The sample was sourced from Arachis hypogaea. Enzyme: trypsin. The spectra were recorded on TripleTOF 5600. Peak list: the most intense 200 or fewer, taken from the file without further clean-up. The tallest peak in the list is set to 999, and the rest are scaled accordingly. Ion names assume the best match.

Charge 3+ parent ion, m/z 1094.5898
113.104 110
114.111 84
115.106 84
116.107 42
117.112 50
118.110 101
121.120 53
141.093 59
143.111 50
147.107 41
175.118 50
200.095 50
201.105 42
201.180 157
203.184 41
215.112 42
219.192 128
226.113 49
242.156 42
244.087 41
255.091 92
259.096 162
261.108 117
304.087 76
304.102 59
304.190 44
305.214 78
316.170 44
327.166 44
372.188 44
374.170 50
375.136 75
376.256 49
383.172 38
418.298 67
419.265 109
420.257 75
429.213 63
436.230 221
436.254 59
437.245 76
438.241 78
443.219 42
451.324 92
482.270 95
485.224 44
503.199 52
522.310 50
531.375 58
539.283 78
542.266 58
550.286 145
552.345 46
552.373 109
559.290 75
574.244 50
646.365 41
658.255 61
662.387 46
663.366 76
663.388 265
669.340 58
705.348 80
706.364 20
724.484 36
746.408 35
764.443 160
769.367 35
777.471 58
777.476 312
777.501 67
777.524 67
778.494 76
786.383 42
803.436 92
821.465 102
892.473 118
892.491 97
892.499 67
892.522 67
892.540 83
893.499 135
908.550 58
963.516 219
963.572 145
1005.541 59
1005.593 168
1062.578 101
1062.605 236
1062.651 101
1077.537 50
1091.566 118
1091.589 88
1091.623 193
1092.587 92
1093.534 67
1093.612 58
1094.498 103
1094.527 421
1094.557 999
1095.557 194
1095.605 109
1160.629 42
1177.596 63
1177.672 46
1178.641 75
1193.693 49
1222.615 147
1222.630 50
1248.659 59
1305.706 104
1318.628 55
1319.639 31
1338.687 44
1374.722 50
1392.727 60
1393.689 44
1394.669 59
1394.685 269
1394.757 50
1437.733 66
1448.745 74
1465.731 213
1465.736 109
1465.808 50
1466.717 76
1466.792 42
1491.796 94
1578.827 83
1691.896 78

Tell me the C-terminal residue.
Lysine, symbol K.

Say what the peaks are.
451.324 y1, 552.373 y2, 777.476 y4, 1005.593 y6, 1062.605 y7, 1248.659 y9, 1305.706 y10, 1392.727 y11, 1491.796 y12, 746.408 y12^2+, 419.265 b1, 663.388 b3, 764.443 b4, 821.465 b5, 892.491 b6, 963.516 b7, 1091.589 b8, 1222.630 b9, 1394.669 b11, 1465.731 b12, 1578.827 b13, 1691.896 b14, 1374.722 y11-H2O, 646.365 b3-NH3, 803.436 b5-H2O, 522.310 a2, 1437.733 a12, 304.102 internal MDG, 375.136 internal QMD, 305.214 intact tag, 113.104 tag reporter, 114.111 tag reporter, 115.106 tag reporter, 116.107 tag reporter, 117.112 tag reporter, 118.110 tag reporter, 121.120 tag reporter, 1092.587 b8 iso1

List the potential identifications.
(itraq8)-NMITGAAQMDGAILVVSGADGPMPQTK(itraq8) - 0.99

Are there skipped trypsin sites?
No site was missed.